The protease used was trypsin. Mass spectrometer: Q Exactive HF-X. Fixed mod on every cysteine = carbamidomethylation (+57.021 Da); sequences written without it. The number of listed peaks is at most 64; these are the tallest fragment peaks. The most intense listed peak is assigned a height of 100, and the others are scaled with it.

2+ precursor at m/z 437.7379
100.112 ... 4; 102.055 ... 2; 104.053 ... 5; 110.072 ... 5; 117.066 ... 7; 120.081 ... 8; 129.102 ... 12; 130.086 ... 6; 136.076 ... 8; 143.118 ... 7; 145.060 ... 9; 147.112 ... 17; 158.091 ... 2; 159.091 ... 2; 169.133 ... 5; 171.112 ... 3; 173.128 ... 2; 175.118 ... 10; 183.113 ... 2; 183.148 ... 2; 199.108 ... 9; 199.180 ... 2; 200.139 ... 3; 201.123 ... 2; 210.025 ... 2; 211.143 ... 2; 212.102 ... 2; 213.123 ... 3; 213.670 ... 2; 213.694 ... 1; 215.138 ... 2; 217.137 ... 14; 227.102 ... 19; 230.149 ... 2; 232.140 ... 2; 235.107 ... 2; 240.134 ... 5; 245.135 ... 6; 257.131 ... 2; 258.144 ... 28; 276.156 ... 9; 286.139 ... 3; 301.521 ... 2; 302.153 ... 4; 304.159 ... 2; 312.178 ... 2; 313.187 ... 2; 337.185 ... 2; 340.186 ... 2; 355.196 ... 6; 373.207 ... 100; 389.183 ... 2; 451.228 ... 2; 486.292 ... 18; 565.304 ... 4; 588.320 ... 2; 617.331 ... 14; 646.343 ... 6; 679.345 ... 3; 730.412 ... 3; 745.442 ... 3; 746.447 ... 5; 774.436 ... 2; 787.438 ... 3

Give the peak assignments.
y1 147.112
y2 276.156
y3 373.207
y4 486.292
y5 617.331
y6 730.412
y7 787.438
b2 145.060
b3 258.144
b4 389.183
y1-H2O 129.102
y1-NH3 130.086
y3-H2O 355.196
b3-H2O 240.134
a2 117.066
a3 230.149
GL-CO internal 143.118
GL internal 171.112
IP-CO internal 183.148
PE-CO internal 199.108
IP internal 211.143
PE internal 227.102
GLM internal 302.153
IPE internal 340.186
imm. E 102.055
imm. M 104.053

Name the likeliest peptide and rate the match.
1. SGLMIPEK 0.99

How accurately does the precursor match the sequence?
The m/z calculates to 437.7388, so the error is -2.0 ppm.

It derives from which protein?
10 kDa heat shock protein, mitochondrial (DPMN_062055, A0A9D4HJ05, Dreissena polymorpha), residues 28 to 35.